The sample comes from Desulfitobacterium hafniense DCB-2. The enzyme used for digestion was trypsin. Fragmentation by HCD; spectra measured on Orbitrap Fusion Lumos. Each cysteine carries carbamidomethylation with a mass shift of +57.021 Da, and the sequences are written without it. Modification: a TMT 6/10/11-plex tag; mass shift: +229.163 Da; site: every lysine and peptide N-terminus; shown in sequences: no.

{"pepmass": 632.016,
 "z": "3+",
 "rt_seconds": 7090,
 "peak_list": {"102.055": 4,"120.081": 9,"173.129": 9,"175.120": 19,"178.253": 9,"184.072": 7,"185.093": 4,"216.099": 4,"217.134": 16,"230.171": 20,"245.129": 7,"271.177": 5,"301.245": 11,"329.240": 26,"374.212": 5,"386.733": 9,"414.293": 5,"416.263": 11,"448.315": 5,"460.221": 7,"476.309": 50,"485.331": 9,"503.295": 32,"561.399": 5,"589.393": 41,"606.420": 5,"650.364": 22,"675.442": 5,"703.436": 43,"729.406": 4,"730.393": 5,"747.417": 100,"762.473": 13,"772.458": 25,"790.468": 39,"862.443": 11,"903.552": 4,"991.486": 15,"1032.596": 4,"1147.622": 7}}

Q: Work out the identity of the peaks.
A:
747.417 y7
476.309 b2
703.436 b4
589.393 b3
790.468 b5
503.295 y5
329.240 b1
772.458 b5-H2O
650.364 y6
230.171 cleaved tag
175.120 y1
217.134 internal PF-CO
991.486 y9
762.473 a5
862.443 y8
416.263 y4
301.245 a1
120.081 imm F
245.129 internal PF
1147.622 b8
460.221 internal PFSGA
271.177 y2-NH3
561.399 a3
448.315 a2
730.393 y7-NH3
675.442 a4
374.212 y7^2
216.099 internal SGA
903.552 b6
102.055 imm E
729.406 y7-H2O
1032.596 b7

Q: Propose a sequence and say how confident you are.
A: VFLNSLEDPFSGAIR
Confidence in the match: 99%

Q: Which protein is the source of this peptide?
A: Metallophosphoesterase (Dhaf_3102, B8G064), residues 119 to 133.

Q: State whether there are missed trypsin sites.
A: Zero.